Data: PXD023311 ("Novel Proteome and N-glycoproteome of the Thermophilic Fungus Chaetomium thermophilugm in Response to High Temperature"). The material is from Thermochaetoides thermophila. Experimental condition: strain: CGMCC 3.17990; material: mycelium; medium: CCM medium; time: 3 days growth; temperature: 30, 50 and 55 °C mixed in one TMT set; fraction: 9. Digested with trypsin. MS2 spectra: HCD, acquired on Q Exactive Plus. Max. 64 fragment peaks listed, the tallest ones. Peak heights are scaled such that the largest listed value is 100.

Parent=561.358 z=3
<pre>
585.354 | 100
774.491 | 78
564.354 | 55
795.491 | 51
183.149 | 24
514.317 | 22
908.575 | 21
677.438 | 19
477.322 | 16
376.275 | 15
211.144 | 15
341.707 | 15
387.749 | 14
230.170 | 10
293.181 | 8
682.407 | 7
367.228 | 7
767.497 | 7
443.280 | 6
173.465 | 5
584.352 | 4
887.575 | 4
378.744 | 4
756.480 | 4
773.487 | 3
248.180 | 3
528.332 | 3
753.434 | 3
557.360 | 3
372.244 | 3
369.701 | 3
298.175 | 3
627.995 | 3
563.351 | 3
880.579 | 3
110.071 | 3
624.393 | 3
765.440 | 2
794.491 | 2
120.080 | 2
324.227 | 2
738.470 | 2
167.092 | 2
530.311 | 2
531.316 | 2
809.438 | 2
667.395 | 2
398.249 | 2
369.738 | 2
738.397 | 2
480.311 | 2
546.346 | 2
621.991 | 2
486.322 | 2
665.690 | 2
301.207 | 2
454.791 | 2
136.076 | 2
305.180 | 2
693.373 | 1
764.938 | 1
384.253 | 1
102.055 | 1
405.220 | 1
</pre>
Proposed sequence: [TMT6plex]-AAAAAPILPLSTK[TMT6plex]
Confidence: 99%
Close rivals: n/a
Modifications: a TMT 6/10/11-plex tag on the N-terminus and a TMT 6/10/11-plex tag on K13 | Elemental formula: C72[13C]8H138N16[15N]2O20 | Theoretical neutral mass: 1681.0544 Da | Share of listed intensity explained: 82% | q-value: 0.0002 | From protein: Sugar phosphate transporter domain-containing protein (CTHT_0006270, G0RYD2) | Residues: 478-490 | Order taken from the database: none
Marked peaks: 183.149 -> internal-PI-CO, 211.144 -> internal-PI, 230.170 -> tag ion, 298.175 -> internal-PLS, 301.207 -> b1, 324.227 -> internal-PIL, 372.244 -> b2, 376.275 -> y1, 378.744 -> y5-H2O^2, 387.749 -> y5^2, 443.280 -> b3, 477.322 -> y2, 486.322 -> a4, 514.317 -> b4, 546.346 -> y3-H2O, 557.360 -> a5, 564.354 -> y3, 585.354 -> b5, 677.438 -> y4, 682.407 -> b6, 756.480 -> y5-H2O, 767.497 -> a7, 774.491 -> y5, 795.491 -> b7, 880.579 -> a8, 887.575 -> y6, 908.575 -> b8